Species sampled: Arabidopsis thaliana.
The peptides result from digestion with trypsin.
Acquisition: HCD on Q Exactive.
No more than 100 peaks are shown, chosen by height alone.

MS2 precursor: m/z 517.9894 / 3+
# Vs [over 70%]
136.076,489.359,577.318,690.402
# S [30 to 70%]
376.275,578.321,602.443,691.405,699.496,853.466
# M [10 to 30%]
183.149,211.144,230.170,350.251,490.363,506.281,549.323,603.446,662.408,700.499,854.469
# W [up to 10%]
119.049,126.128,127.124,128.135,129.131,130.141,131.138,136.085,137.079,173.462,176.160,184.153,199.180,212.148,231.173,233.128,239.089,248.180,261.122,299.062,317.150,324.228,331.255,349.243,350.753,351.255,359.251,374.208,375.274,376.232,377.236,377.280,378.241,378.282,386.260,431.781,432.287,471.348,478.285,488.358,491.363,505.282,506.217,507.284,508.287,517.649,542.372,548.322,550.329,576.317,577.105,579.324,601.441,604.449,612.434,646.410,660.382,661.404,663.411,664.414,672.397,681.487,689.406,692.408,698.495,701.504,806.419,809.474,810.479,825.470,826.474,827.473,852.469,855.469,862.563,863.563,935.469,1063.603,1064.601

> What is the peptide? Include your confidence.
(+229.16)-FEAIYPLLK(+229.16) (firm, 99%)

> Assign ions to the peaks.
| m/z | ion |
|---|---|
| 126.128 | reporter |
| 127.124 | reporter |
| 128.135 | reporter |
| 129.131 | reporter |
| 130.141 | reporter |
| 131.138 | reporter |
| 136.076 | imm(Y) |
| 137.079 | imm(Y) M+1 |
| 183.149 | internal PL-CO |
| 184.153 | internal PL-CO M+1 |
| 211.144 | internal PL |
| 212.148 | internal PL M+1 |
| 230.170 | tag ion |
| 231.173 | tag ion M+1 |
| 233.128 | internal YP-CO |
| 261.122 | internal YP |
| 324.228 | internal PLL |
| 349.243 | a1 |
| 350.251 | y4++ |
| 350.753 | y4++ M+1 |
| 351.255 | y4++ M+2 |
| 359.251 | y1-NH3 |
| 374.208 | internal IYP |
| 376.275 | y1 |
| 377.236 | b1 |
| 377.280 | y1 M+1 |
| 378.241 | b1 M+1 |
| 378.282 | y1 M+2 |
| 431.781 | y5++ |
| 432.287 | y5++ M+1 |
| 471.348 | y2-H2O |
| 478.285 | a2 |
| 489.359 | y2 |
| 490.363 | y2 M+1 |
| 491.363 | y2 M+2 |
| 506.281 | b2 |
| 507.284 | b2 M+1 |
| 508.287 | b2 M+2 |
| 549.323 | a3 |
| 550.329 | a3 M+1 |
| 577.318 | b3 |
| 578.321 | b3 M+1 |
| 579.324 | b3 M+2 |
| 602.443 | y3 |
| 603.446 | y3 M+1 |
| 604.449 | y3 M+2 |
| 662.408 | a4 |
| 663.411 | a4 M+1 |
| 664.414 | a4 M+2 |
| 672.397 | b4-H2O |
| 681.487 | y4-H2O |
| 690.402 | b4 |
| 691.405 | b4 M+1 |
| 692.408 | b4 M+2 |
| 699.496 | y4 |
| 700.499 | y4 M+1 |
| 701.504 | y4 M+2 |
| 825.470 | a5 |
| 826.474 | a5 M+1 |
| 827.473 | a5 M+2 |
| 853.466 | b5 |
| 854.469 | b5 M+1 |
| 855.469 | b5 M+2 |
| 862.563 | y5 |
| 863.563 | y5 M+1 |
| 1063.603 | b7 |
| 1064.601 | b7 M+1 |